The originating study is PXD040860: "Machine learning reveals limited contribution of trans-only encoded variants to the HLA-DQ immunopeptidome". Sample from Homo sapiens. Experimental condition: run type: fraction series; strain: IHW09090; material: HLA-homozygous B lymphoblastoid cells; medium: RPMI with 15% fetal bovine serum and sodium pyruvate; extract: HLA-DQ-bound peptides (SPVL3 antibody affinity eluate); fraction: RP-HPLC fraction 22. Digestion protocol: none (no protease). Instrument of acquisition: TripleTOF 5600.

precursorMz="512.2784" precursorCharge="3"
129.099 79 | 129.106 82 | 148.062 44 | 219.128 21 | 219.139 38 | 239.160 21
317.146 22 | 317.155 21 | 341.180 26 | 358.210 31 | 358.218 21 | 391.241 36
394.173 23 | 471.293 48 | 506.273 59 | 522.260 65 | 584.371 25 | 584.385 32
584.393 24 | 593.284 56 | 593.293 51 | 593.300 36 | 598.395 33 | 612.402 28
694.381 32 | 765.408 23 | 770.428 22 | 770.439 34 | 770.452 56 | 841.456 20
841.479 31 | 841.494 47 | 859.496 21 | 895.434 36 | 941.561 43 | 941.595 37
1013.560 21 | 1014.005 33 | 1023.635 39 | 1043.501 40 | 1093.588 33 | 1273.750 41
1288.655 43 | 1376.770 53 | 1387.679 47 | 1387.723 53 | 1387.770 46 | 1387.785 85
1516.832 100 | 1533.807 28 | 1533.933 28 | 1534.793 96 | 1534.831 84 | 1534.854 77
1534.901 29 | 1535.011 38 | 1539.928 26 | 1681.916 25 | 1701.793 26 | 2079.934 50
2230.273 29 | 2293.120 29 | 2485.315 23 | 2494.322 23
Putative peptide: SAAKILADATAKM[Oxidation]VE
Estimated probability: 99%
Chemical formula: C65H115N17O23S
Precursor error: +4.0 ppm
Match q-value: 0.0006
Measured neutral mass: 1533.813 Da
What each peak is:
* 522.260 = y4
* 506.273 = precursor-H2O^3
* 1376.770 = y13
* 593.293 = y5
* 471.293 = b5
* 1387.770 = b14
* 148.062 = y1
* 770.439 = b8
* 694.381 = b14^2
* 841.479 = b9
* 358.210 = b4
* 341.180 = b4-NH3
* 584.371 = b6
* 1013.560 = b11